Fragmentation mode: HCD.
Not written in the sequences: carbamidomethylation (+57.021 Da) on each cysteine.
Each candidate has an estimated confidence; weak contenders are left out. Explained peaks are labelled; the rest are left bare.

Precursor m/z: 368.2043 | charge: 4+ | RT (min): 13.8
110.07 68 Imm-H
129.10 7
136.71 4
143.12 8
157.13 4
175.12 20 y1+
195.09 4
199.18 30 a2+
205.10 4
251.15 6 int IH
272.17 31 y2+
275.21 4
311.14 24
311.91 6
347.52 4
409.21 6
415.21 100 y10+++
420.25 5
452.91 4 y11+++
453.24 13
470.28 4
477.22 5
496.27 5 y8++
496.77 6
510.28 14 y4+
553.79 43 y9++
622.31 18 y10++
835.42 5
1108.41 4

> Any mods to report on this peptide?
No, there is none to report.

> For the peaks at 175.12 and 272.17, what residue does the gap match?
The interval measures 97.05 and matches proline (P), residue mass 97.05.

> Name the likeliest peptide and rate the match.
#1 IIHDRPDITHPR (confidence 99%)

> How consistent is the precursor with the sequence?
The error is -1.2 ppm relative to the theoretical m/z of 368.2048.

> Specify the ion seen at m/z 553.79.
At m/z 553.79: y9++, corresponding to the last 9 residues (DRPDITHPR), charge 2+.

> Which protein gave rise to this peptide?
SAFB-like transcription modulator (SLTM, Q9NWH9), residues 857 to 868.